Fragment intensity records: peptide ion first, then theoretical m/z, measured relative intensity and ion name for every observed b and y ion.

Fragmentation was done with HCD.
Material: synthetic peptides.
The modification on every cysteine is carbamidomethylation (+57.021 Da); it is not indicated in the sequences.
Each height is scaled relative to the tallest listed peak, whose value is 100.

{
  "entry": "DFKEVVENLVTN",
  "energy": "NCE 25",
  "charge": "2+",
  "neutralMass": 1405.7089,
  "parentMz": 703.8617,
  "peak_list": [[234.108, 100, "y2"], [537.777, 85, "b9(2+)"], [1074.547, 59, "b9"], [637.835, 51, "b11(2+)"], [961.463, 43, "b8"], [481.235, 40, "b8(2+)"], [718.377, 39, "b6"], [1173.615, 38, "b10"], [619.309, 36, "b5"], [587.311, 33, "b10(2+)"], [333.177, 19, "y3"], [847.420, 17, "b7"], [133.061, 12, "y1"], [520.240, 10, "b4"], [689.346, 9, "y6"], [391.198, 5, "b3"], [446.261, 5, "y4"], [560.304, 5, "y5"], [788.415, 5, "y7"], [263.103, 4, "b2"], [1144.621, 2, "y10"], [1274.663, 2, "b11"]]
}

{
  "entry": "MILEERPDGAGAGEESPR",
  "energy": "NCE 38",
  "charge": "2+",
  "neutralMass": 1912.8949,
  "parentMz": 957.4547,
  "peak_list": [[930.428, 100, "y10"], [984.482, 87, "b8"], [1142.507, 61, "y12"], [245.132, 54, "b2"], [359.204, 47, "y3"], [175.119, 39, "y1"], [488.246, 29, "y4"], [272.172, 24, "y2"], [772.402, 24, "b6"], [714.329, 20, "y14(2+)"], [1555.706, 17, "b15"], [1045.454, 15, "y11"], [358.216, 13, "b3"], [649.808, 11, "y13(2+)"], [873.406, 11, "y9"], [1426.663, 10, "b14"], [1169.562, 8, "b11"], [1297.620, 8, "b13"]]
}

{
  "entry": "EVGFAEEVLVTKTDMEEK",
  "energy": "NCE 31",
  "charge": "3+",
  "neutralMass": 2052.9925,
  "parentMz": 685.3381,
  "peak_list": [[811.403, 100, "y14(2+)"], [981.456, 71, "y8"], [913.448, 62, "y16(2+)"], [1080.524, 55, "y9"], [775.885, 48, "y13(2+)"], [1193.608, 45, "y10"], [711.363, 33, "y12(2+)"], [752.313, 30, "y6"], [229.118, 28, "b2"], [147.113, 24, "y1"], [880.408, 24, "y7"], [597.308, 22, "y10(2+)"], [276.155, 18, "y2"], [536.238, 18, "y4"], [646.842, 17, "y11(2+)"], [1292.677, 13, "y11"], [540.766, 10, "y9(2+)"], [633.288, 10, "b6"], [884.937, 10, "y15(2+)"], [491.232, 8, "y8(2+)"], [651.265, 8, "y5"], [1421.719, 7, "y12"], [286.140, 6, "b3"], [825.408, 6, "b15(2+)"]]
}

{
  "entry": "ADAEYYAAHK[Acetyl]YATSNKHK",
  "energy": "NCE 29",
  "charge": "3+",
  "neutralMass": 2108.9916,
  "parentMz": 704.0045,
  "peak_list": [[862.431, 100, "y14(2+)"], [780.900, 70, "y13(2+)"], [187.071, 52, "b2"], [962.471, 44, "y16(2+)"], [699.368, 39, "y12(2+)"], [258.108, 37, "b3"], [926.952, 29, "y15(2+)"], [663.849, 24, "y11(2+)"], [284.172, 23, "y2"], [628.331, 23, "y10(2+)"], [948.490, 15, "y8"], [1019.984, 15, "y17(2+)"], [387.151, 14, "b4"], [785.426, 13, "y7"], [714.389, 11, "y6"], [147.113, 9, "y1"], [550.214, 4, "b5"], [1118.595, 4, "y9"]]
}

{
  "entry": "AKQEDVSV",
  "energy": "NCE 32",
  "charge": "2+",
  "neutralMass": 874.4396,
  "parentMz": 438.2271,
  "peak_list": [[205.118, 100, "y2"], [118.086, 72, "y1"], [572.267, 43, "b5"], [671.336, 19, "b6"], [200.139, 17, "b2"], [457.241, 16, "b4"], [328.198, 11, "b3"], [758.368, 8, "b7"], [286.637, 7, "b5(2+)"], [379.688, 3, "b7(2+)"], [804.410, 2, "y7"]]
}

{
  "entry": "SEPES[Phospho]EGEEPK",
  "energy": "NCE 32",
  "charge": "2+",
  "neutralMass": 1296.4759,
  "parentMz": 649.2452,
  "peak_list": [[541.208, 100, "y9(2+)"], [244.166, 22, "y2"], [1081.409, 14, "y9"], [217.082, 12, "b2"], [559.272, 5, "y5"], [688.315, 5, "y6"], [855.313, 5, "y7"], [373.208, 3, "y3"], [147.113, 1, "y1"]]
}

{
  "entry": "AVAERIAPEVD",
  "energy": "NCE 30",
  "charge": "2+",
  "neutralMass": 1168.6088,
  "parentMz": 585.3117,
  "peak_list": [[937.510, 100, "b9"], [711.415, 72, "b7"], [459.209, 32, "y4"], [999.511, 26, "y9"], [233.113, 25, "y2"], [171.113, 17, "b2"], [469.259, 10, "b9(2+)"], [134.045, 8, "y1"], [640.378, 8, "b6"], [404.737, 5, "b8(2+)"], [527.294, 5, "b5"], [1036.579, 5, "b10"], [518.793, 4, "b10(2+)"], [530.246, 3, "y5"], [928.473, 3, "y8"], [242.150, 2, "b3"], [356.211, 2, "b7(2+)"], [799.431, 2, "y7"], [362.156, 1, "y3"], [808.468, 1, "b8"]]
}

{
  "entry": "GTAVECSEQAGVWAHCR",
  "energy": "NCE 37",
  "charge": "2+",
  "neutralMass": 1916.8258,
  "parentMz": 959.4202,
  "peak_list": [[885.415, 100, "y7"], [956.452, 90, "y8"], [729.325, 80, "y5"], [1589.658, 70, "y13"], [543.246, 68, "y4"], [1300.585, 64, "y11"], [1460.616, 64, "y12"], [1084.510, 58, "y9"], [472.209, 51, "y3"], [1213.553, 41, "y10"], [230.114, 39, "b3"], [335.150, 39, "y2"], [175.119, 32, "y1"], [828.393, 19, "y6"], [329.182, 16, "b4"], [159.076, 12, "b2"]]
}

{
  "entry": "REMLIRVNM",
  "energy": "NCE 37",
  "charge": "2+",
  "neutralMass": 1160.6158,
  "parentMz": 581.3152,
  "peak_list": [[530.276, 100, "b4"], [400.234, 71, "b6(2+)"], [643.360, 53, "b5"], [876.479, 50, "y7"], [1005.522, 40, "y8"], [150.058, 35, "y1"], [745.439, 35, "y6"], [506.790, 28, "b8(2+)"], [417.191, 25, "b3"], [264.101, 22, "y2"], [449.768, 18, "b7(2+)"], [286.151, 15, "b2"], [519.271, 11, "y4"], [322.183, 6, "b5(2+)"]]
}

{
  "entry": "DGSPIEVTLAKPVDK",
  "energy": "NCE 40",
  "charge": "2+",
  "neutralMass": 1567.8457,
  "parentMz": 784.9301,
  "peak_list": [[458.261, 100, "y4"], [262.140, 40, "y2"], [147.113, 24, "y1"], [871.525, 19, "y8"], [586.356, 17, "y5"], [260.088, 13, "b3"], [657.393, 13, "y6"], [357.140, 11, "b4"], [361.208, 11, "y3"], [1099.636, 10, "y10"], [173.056, 9, "b2"], [970.593, 8, "y9"], [470.225, 7, "b5"], [770.477, 7, "y7"], [599.267, 6, "b6"], [655.390, 3, "y12(2+)"], [550.322, 2, "y10(2+)"]]
}

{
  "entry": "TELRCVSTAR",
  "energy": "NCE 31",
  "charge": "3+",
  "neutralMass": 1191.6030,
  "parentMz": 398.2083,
  "peak_list": [[481.764, 100, "y8(2+)"], [546.285, 44, "y9(2+)"], [175.119, 30, "y1"], [434.236, 27, "y4"], [347.204, 16, "y3"], [425.222, 13, "y7(2+)"], [231.098, 12, "b2"], [693.335, 12, "y6"], [246.156, 8, "y2"], [660.313, 4, "b5"]]
}

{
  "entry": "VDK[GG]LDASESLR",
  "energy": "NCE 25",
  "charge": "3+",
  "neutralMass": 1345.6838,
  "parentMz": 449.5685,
  "peak_list": [[591.310, 100, "y5"], [375.235, 91, "y3"], [504.278, 89, "y4"], [777.374, 36, "y7"], [662.347, 35, "y6"], [566.801, 25, "y9(2+)"], [624.315, 22, "y10(2+)"], [685.352, 21, "b5"], [215.103, 19, "b2"], [756.389, 19, "b6"], [175.119, 18, "y1"], [890.458, 18, "y8"], [288.203, 16, "y2"], [296.158, 16, "y5(2+)"], [457.241, 13, "b3"], [343.179, 9, "b5(2+)"], [570.325, 8, "b4"], [378.698, 7, "b6(2+)"], [586.793, 5, "b10(2+)"], [843.421, 5, "b7"], [331.677, 4, "y6(2+)"], [422.214, 4, "b7(2+)"], [252.642, 1, "y4(2+)"], [285.666, 1, "b4(2+)"]]
}

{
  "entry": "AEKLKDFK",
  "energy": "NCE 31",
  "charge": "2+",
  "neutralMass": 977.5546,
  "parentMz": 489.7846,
  "peak_list": [[294.181, 100, "y2"], [650.387, 38, "y5"], [778.482, 35, "y6"], [685.388, 32, "b6"], [147.113, 26, "y1"], [442.266, 20, "b4"], [537.303, 19, "y4"], [201.087, 16, "b2"], [389.745, 11, "y6(2+)"], [409.208, 11, "y3"], [454.266, 9, "y7(2+)"], [570.361, 7, "b5"]]
}